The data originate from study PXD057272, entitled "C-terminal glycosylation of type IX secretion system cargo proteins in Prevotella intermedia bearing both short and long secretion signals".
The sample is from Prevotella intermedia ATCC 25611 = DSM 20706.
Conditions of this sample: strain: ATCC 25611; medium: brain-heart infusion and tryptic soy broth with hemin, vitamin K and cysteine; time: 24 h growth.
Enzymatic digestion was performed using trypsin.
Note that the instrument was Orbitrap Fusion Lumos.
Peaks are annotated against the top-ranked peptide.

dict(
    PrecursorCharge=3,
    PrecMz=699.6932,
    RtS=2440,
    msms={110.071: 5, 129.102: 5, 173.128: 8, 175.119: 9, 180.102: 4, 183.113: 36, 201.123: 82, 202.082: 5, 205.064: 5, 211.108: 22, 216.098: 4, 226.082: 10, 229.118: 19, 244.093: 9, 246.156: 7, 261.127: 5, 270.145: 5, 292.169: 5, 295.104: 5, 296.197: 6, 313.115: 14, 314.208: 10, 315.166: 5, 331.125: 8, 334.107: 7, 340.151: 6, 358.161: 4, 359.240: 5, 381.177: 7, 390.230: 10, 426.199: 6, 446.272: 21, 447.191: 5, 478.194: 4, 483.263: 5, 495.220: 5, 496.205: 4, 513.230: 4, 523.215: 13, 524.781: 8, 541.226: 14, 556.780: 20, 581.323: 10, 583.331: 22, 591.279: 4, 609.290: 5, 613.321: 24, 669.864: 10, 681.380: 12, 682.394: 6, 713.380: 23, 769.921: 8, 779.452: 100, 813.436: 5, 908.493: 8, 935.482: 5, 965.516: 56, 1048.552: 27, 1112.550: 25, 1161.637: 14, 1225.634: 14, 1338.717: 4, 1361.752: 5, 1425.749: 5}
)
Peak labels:
175.12 → y1 +R
246.16 → y2 +A
359.24 → y3 +I
446.27 → y4 +S
583.33 → y5 +H
292.17 → y5^2
682.39 → y6 +V
779.45 → y7 +P
390.23 → y7^2
908.49 → y8 +E
965.52 → y9 +G
483.26 → y9^2
1112.55 → y10 +M[Oxidation]
556.78 → y10^2
1225.63 → y11 +L
613.32 → y11^2
1338.72 → y12 +L
669.86 → y12^2
1425.75 → y13 +S
713.38 → y13^2
769.92 → y14^2 +L
813.44 → y15^2 +S
229.12 → b2 +EV
358.16 → b3 +E
1048.55 → y10-CH4SO
524.78 → y10-CH4SO^2
1161.64 → y11-CH4SO
581.32 → y11-CH4SO^2
1361.75 → y13-CH4SO
681.38 → y13-CH4SO^2
211.11 → b2-H2O
340.15 → b3-H2O
541.23 → b5-H2O
201.12 → a2
202.08 → NS internal
205.06 → M[Oxidation]G internal
216.10 → EN-CO internal
226.08 → EN-H2O internal
244.09 → EN internal
261.13 → LM[Oxidation] internal
296.20 → LSL-H2O internal
313.12 → ENS-H2O internal
314.21 → LSL internal
315.17 → NSL internal
331.13 → ENS internal
334.11 → M[Oxidation]GE internal
447.19 → LM[Oxidation]GE internal
110.07 → Imm-H
Candidate peptides:
* EVENSLSLLM[Oxidation]GEPVHSIAR [0.99]
Modified residues: oxidation on M10
Molecular formula: C89H149N25O31S
Theoretical neutral mass: 2096.0572 Da
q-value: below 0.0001
Neutral mass: 2096.058 Da
Residues the ladder does not order: E1-V2